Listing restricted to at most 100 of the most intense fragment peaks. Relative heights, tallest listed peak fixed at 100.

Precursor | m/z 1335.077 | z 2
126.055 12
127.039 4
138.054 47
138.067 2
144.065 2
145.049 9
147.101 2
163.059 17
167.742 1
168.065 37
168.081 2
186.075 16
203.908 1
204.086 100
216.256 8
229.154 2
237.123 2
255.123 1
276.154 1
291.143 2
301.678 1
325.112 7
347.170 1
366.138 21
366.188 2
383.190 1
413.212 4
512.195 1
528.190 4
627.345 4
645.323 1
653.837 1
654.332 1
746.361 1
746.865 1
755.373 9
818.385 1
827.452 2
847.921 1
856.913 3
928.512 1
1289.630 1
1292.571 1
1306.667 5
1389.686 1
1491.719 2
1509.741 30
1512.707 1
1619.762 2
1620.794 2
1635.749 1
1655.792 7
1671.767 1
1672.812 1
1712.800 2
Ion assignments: 204.086 = oxonium HexNAc | 138.054 = oxonium HexNAc fragment | 168.065 = oxonium HexNAc-2H2O | 1509.741 = Y1 | 366.138 = oxonium HexHexNAc | 186.075 = oxonium HexNAc-H2O | 755.373 = Y1^2+ | 1655.792 = Y1+Fuc | 1306.667 = Y0 | 413.212 = y3 | 528.190 = oxonium Hex2HexNAc | 627.345 = y5 | 856.913 = Y2^2+ | 1712.800 = Y2 | 144.065 = oxonium HexNAc fragment | 827.452 = y7 | 237.123 = a2 | 654.332 = Y0^2+ iso1 | 928.512 = y8 | 653.837 = Y0^2+ | 276.154 = y2 | 512.195 = oxonium HexHexNAcFuc
ID: TYN(HexNAc2Hex5Fuc1)TSITIHEK (0.90)
Monoisotopic mass: 2668.1373 Da | Bonds covered: 5 of 10 | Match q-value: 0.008 | From protein: Mucin-2 (Fcgbpl1, E9PVG8) | Organism: Mus musculus | Observed mass: 2668.139 Da | Order not fixed by the main ion series: T1-N3, S5-I6, T7-I8, E10-K11

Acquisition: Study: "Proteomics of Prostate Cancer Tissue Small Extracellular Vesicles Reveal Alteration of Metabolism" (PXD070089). Biological source: Mus musculus. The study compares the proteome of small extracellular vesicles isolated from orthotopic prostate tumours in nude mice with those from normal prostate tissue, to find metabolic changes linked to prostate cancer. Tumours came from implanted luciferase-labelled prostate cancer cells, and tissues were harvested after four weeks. Sample conditions: material: prostate tissue small extracellular vesicles; extract: ultracentrifugation with iodixanol density cushion. enzyme=trypsin. For these measurements the instrument was Q Exactive HF and fragmentation was done by HCD.